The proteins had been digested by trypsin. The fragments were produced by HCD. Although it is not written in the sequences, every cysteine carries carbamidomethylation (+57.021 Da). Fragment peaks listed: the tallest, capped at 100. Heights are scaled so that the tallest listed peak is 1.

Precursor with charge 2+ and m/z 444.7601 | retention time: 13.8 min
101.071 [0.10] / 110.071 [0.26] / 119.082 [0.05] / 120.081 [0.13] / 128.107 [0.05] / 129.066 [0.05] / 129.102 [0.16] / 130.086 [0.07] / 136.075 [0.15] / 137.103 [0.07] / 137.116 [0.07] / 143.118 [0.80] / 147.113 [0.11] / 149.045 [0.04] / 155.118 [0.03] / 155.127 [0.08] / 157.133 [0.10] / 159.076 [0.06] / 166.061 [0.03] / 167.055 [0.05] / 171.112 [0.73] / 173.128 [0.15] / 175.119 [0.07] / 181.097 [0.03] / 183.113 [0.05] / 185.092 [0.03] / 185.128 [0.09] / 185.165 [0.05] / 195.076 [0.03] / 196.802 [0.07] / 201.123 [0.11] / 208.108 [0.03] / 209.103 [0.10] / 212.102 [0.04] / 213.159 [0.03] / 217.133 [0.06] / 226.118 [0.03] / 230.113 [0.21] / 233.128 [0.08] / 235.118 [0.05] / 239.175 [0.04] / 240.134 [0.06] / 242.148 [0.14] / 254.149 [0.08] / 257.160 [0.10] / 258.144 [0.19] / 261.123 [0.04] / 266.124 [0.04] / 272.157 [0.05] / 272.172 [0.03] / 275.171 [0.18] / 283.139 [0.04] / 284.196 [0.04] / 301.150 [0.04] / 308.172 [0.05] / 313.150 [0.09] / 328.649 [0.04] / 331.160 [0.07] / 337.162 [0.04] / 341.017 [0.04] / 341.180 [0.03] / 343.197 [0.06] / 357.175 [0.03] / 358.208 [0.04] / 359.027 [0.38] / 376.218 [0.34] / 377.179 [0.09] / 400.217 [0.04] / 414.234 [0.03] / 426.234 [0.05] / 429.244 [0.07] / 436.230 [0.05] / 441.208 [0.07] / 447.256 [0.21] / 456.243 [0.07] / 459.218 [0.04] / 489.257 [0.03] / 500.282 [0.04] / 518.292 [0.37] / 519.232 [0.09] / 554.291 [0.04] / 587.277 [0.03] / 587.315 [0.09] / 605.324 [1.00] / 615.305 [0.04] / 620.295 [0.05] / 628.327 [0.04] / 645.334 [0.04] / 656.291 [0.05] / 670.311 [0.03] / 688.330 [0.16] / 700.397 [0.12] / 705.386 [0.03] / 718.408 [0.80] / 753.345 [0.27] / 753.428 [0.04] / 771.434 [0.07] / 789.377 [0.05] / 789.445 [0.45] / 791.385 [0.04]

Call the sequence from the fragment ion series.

The neutral mass calculated from the precursor m/z 444.7601 and charge 2+ is 887.506 Da.

In the y series, reading runs from the C-terminus and begins at water plus a proton (19.018):
y1 147.113: +128.095 = K
y2 275.171: +128.058 = Q
y3 376.218: +101.047 = T
y4 447.256: +71.038 = A
y5 518.292: +71.036 = A
y6 605.324: +87.032 = S
y7 718.408: +113.084 = L/I
y8 789.445: +71.037 = A
What remains between the final y ion and the whole peptide (MH+)? 99.07 = V

Here is the b series, read from the N-terminus and starting from a proton (1.007):
b2 171.112: +170.105 = perhaps A + V, or G + L/I (order unknown)
b3 284.196: +113.084 = L/I

The peptide matched here is VALSAATQK; its mass is calculated as 887.508 Da. Caveat: nothing in these steps tells L from I.

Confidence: 99%
Marked peaks: Imm-Q 101.071; y1-H2O 129.102; y1-NH3 130.086; a2 143.118; y1 147.113; int. AL-CO 157.133; int. SA 159.076; b2 171.112; int. LS-CO 173.128; int. LS-H2O 183.113; int. AL 185.128; int. LS 201.123; int. TQ-H2O 212.102; int. TQ 230.113; y2-H2O 257.160; y2-NH3 258.144; y2 275.171; int. ATQ-H2O 283.139; b3 284.196; int. ATQ 301.150; int. SAAT 331.160; int. ALSA 343.197; y3-H2O 358.208; y3 376.218; y4-H2O 429.244; y4 447.256; y5-H2O 500.282; y5 518.292; y6-H2O 587.315; y6 605.324; y7-H2O 700.397; y7 718.408; y8-H2O 771.434; y8 789.445